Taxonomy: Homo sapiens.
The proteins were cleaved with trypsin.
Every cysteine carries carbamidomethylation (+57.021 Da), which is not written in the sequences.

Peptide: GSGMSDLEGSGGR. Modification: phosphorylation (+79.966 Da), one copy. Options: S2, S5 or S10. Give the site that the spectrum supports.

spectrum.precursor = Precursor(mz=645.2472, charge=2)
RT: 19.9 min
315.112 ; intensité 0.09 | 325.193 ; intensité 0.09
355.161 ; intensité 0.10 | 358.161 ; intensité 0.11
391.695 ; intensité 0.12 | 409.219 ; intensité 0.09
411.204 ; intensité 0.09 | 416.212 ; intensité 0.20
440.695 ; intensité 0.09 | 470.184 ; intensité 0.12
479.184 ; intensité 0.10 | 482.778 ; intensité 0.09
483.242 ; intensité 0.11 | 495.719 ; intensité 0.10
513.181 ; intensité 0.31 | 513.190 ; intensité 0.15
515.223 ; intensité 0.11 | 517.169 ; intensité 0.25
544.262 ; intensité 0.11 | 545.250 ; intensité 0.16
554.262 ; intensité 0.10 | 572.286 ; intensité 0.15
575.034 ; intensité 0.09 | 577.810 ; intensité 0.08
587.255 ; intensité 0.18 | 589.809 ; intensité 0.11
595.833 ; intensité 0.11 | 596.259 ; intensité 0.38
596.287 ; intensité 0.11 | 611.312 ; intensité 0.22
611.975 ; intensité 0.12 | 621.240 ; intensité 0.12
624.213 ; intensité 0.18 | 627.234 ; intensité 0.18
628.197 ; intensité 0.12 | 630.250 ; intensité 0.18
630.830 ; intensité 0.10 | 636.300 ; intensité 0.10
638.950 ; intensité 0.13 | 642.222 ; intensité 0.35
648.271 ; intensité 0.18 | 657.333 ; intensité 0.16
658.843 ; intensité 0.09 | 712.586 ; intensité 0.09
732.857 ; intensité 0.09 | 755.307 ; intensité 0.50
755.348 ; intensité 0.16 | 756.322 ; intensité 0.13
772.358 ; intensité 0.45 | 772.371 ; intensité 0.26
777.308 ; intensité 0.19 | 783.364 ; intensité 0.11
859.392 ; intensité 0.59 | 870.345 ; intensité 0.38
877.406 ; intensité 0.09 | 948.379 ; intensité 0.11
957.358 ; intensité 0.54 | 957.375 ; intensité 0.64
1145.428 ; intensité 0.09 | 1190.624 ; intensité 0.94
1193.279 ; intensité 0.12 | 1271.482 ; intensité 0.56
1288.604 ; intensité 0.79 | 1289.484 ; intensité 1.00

Localization to S10 is in line with y5 at 513.181, y6 at 642.222 and y7 at 755.307; localization to S5 is not. What is seen for y6 at 642.222, y7 at 755.307 and y9 at 957.375 fits S10 and does not fit S2. The modification is on S10: GSGMSDLEGS(ph)GGR.

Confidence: firm
Explained peaks: 1289.484 (precursor), 957.375 (y9), 859.392 (y9-H3PO4), 755.307 (y7), 772.358 (y8-H3PO4), 596.259 (precursor-H3PO4²⁺), 642.222 (y6), 513.181 (y5), 517.169 (b6-H2O), 777.308 (b8), 624.213 (y6-H2O), 630.250 (b7-H2O), 648.271 (b7), 657.333 (y7-H3PO4), 470.184 (y9-H2O²⁺), 358.161 (int DLE), 495.719 (y10-H3PO4²⁺), 479.184 (y9²⁺), 1145.428 (y11), 315.112 (b4-H2O)